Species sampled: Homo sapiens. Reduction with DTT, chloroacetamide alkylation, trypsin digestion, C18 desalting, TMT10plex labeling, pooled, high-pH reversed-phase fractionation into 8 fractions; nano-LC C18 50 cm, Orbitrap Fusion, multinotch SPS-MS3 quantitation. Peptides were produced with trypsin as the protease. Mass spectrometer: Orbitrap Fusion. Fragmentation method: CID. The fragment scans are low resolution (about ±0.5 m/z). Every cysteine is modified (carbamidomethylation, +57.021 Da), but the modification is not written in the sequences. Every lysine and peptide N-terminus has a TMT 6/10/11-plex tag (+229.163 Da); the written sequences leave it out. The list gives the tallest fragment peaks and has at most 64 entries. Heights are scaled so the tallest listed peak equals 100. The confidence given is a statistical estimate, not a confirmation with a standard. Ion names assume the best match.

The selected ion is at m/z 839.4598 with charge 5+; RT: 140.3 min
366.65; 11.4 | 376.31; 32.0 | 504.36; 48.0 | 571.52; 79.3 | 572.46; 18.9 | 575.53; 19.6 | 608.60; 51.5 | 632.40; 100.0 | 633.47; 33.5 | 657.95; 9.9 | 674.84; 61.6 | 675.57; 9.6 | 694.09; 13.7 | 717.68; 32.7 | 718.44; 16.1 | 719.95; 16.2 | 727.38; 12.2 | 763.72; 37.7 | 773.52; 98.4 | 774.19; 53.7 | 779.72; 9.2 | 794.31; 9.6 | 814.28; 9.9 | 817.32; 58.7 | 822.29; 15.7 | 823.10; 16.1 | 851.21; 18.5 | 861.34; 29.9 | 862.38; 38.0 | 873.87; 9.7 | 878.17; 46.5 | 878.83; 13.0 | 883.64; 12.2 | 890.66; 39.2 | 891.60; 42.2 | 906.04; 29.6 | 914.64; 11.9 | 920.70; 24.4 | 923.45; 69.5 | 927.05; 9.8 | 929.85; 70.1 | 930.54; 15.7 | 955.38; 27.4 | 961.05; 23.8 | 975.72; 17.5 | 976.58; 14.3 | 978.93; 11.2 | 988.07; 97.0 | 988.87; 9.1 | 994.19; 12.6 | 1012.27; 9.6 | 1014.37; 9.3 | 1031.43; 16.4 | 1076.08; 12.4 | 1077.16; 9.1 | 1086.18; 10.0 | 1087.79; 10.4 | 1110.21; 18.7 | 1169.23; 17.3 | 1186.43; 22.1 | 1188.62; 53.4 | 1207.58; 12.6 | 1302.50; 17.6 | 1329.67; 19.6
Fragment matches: {"y1": 376.31, "y2": 504.36, "y3": 575.53, "y4": 632.40, "y9++": 608.60, "y10++": 657.95, "y15++": 929.85, "y21++": 1186.43, "b8++": 571.52, "b11++": 719.95, "b12++": 763.72, "b20-H2O++": 1110.21, "y4 isotope": 633.47}
Candidates, best first:
- VVEREEAVPEASPVTQAGASVITVETVIQENVGAQK | highly likely, 90%
Formula: C176[13C]8H308N46[15N]2O62 | Monoisotopic mass: 4192.2633 Da | Precursor mass error: -0.2 ppm | Explained intensity: 30% | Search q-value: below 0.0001 | Organism: Homo sapiens